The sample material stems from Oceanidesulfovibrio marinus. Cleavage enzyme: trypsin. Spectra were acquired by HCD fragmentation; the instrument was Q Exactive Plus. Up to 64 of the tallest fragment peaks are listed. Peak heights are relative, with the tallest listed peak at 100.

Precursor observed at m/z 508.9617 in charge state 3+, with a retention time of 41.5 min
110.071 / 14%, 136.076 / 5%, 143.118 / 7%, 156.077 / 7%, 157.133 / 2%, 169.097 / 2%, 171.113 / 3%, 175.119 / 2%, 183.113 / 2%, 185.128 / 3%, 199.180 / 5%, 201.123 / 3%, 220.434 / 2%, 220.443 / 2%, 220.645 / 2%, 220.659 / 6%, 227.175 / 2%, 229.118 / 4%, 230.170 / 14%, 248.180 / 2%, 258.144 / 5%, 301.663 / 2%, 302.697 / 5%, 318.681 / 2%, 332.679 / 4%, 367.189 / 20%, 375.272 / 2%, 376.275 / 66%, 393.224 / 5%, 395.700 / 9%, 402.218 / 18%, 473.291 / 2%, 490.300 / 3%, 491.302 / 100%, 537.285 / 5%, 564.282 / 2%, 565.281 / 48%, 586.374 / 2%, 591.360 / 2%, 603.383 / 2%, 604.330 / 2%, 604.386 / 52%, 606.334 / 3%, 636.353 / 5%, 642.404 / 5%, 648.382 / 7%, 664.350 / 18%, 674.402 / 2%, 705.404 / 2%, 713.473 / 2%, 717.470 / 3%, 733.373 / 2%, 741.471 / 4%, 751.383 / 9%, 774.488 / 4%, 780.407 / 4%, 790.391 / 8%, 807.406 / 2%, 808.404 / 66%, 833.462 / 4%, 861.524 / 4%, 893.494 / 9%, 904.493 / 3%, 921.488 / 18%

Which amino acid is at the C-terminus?
Lysine (K)

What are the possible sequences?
{"(+229.16)-GDYVSGLLDK(+229.16)": 0.99}

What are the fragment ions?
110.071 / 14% [?], 136.076 / 5% [imm(Y)], 143.118 / 7% [internal GL-CO], 156.077 / 7% [?], 157.133 / 2% [?], 169.097 / 2% [?], 171.113 / 3% [internal GL], 175.119 / 2% [?], 183.113 / 2% [?], 185.128 / 3% [?], 199.180 / 5% [internal LL-CO], 201.123 / 3% [internal LD-CO], 220.434 / 2% [?], 220.443 / 2% [?], 220.645 / 2% [?], 220.659 / 6% [?], 227.175 / 2% [internal LL], 229.118 / 4% [internal LD], 230.170 / 14% [cleaved tag], 248.180 / 2% [?], 258.144 / 5% [internal SGL], 301.663 / 2% [?], 302.697 / 5% [y3++], 318.681 / 2% [?], 332.679 / 4% [?], 367.189 / 20% [?], 375.272 / 2% [?], 376.275 / 66% [y1], 393.224 / 5% [?], 395.700 / 9% [?], 402.218 / 18% [b2], 473.291 / 2% [y2-H2O], 490.300 / 3% [?], 491.302 / 100% [y2], 537.285 / 5% [a3], 564.282 / 2% [?], 565.281 / 48% [b3], 586.374 / 2% [y3-H2O], 591.360 / 2% [?], 603.383 / 2% [?], 604.330 / 2% [?], 604.386 / 52% [y3], 606.334 / 3% [?], 636.353 / 5% [a4], 642.404 / 5% [?], 648.382 / 7% [?], 664.350 / 18% [b4], 674.402 / 2% [?], 705.404 / 2% [?], 713.473 / 2% [?], 717.470 / 3% [y4], 733.373 / 2% [b5-H2O], 741.471 / 4% [?], 751.383 / 9% [b5], 774.488 / 4% [y5], 780.407 / 4% [a6], 790.391 / 8% [b6-H2O], 807.406 / 2% [?], 808.404 / 66% [b6], 833.462 / 4% [?], 861.524 / 4% [y6], 893.494 / 9% [a7], 904.493 / 3% [?], 921.488 / 18% [b7]